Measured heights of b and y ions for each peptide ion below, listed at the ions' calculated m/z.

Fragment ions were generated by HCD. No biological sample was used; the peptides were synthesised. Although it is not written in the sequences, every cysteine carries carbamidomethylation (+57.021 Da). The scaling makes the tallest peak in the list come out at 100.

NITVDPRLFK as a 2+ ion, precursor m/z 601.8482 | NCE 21
(147.113 5) <y1>
(228.134 62) <b2>
(294.181 2) <y2>
(329.182 15) <b3>
(428.250 4) <b4>
(437.761 2) <y7++>
(488.285 65) <y8++>
(543.277 40) <b5>
(544.827 11) <y9++>
(660.419 100) <y5>
(775.446 23) <y6>
(874.515 24) <y7>
(909.515 3) <b8>
(975.562 99) <y8>
(1056.584 7) <b9>

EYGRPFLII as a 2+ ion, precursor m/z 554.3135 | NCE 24
(132.102 46) <y1>
(245.186 46) <y2>
(293.113 5) <b2>
(358.270 2) <y3>
(432.224 22) <b7++>
(488.766 72) <b8++>
(506.236 7) <b4>
(602.391 6) <y5>
(750.357 5) <b6>
(815.514 19) <y7>
(863.441 100) <b7>
(976.525 53) <b8>
(978.577 2) <y8>

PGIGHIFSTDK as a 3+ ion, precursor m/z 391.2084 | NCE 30
(147.113 49) <y1>
(155.081 21) <b2>
(231.627 30) <b5++>
(262.140 30) <y2>
(268.166 3) <b3>
(288.169 8) <b6++>
(325.187 13) <b4>
(361.703 2) <b7++>
(363.187 25) <y3>
(405.219 2) <b8++>
(424.219 18) <y7++>
(450.219 46) <y4>
(452.730 21) <y8++>
(462.246 100) <b5>
(509.272 4) <y9++>
(537.783 19) <y10++>
(575.330 17) <b6>
(597.288 76) <y5>
(710.372 38) <y6>
(904.452 17) <y8>